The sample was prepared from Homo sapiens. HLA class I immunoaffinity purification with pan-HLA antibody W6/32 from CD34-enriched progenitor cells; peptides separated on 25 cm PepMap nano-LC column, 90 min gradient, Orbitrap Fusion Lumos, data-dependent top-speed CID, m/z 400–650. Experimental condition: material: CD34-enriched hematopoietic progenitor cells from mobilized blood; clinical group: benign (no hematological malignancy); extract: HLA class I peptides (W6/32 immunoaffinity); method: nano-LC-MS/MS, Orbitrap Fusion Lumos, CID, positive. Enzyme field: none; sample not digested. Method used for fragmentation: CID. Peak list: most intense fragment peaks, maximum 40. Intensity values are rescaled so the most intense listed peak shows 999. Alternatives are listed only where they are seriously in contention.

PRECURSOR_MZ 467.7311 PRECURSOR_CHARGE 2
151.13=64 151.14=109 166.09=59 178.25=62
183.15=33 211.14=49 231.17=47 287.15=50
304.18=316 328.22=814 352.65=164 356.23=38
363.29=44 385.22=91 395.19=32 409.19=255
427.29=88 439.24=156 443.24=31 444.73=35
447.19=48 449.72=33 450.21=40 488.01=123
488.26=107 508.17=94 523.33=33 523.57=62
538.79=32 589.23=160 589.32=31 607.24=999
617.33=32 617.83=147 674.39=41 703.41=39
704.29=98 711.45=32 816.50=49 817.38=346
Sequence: SM[+15.9949]SADVPLV (probable)
Elemental formula: C39H67N9O15S
Calculated mass: 933.4477 Da
Backbone bonds with an ion: 4 of 8
Neutral mass: 933.448 Da
Order not fixed by the main ion series: S1-D5
Interpreted peaks: 607.24 b6+ | 328.22 y3+ | 817.38 b8+ | 589.23 b6-H2O+ | 704.29 b7+ | 508.17 b5+ | 427.29 y4+ | 211.14 internal-PL | 231.17 y2+ | 183.15 internal-PL-CO